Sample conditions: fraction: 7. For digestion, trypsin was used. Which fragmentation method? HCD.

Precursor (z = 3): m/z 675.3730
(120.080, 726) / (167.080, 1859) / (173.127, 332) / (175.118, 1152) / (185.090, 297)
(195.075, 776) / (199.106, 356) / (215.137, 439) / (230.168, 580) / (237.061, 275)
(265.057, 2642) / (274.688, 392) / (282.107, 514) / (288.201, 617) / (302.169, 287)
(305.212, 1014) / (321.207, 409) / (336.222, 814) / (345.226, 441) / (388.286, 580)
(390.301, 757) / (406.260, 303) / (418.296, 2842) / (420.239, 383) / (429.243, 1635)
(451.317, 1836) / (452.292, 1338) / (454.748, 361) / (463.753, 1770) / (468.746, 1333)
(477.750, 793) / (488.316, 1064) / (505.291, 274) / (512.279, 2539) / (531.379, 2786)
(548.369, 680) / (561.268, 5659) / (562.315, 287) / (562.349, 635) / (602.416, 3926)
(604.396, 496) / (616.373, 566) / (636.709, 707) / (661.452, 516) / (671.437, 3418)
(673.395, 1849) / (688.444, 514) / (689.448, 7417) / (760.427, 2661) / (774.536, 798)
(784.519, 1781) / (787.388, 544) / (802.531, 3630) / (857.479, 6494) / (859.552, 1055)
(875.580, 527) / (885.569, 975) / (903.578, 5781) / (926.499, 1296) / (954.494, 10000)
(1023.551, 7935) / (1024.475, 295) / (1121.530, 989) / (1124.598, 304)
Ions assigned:
- y(1) +R, 175.12
- y(2) +I, 288.20
- y(4) +SI, 488.32
- y(5) +Q, 616.37
- y(6) +G, 673.40
- y(7) +S, 760.43
- y(8) +P, 857.48
- y(8)^2, 429.24
- y(9) +S[Phospho], 1024.48
- y(10) +P, 1121.53
- y(10)^2, 561.27
- b(1) +[TMTpro]-L, 418.30
- b(2) +L, 531.38
- b(3) +A, 602.42
- b(4) +S, 689.45
- b(5) +I, 802.53
- b(6) +T, 903.58
- y(8)-H2O^2, 420.24
- y(9)-H3PO4, 926.50
- y(9)-H3PO4^2, 463.75
- y(10)-H3PO4, 1023.55
- y(10)-H3PO4^2, 512.28
- y(11)-H3PO4, 1124.60
- b(4)-H2O, 671.44
- b(5)-H2O, 784.52
- b(6)-H2O, 885.57
- a(1), 390.30
- a(4), 661.45
- a(5), 774.54
- a(6), 875.58
- PS-H2O internal, 167.08
- PS internal, 185.09
- TP internal, 199.11
- IT internal, 215.14
- PS[Phospho]-CO internal, 237.06
- PS[Phospho] internal, 265.06
- SIT internal, 302.17
- cleaved tag, 305.21
Top hit: [TMTpro]-LLASITPS[Phospho]PSGQSIIR
Est. probability: 0.99
Mods: a TMTpro tag on the N-terminus and phosphorylation on S8
Precursor error: -3.3 ppm
Explained intensity: 75%
Backbone bonds with an ion: 14 of 15
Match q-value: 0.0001
Observed mass: 2023.097 Da
Residues the ladder does not order: S13-I14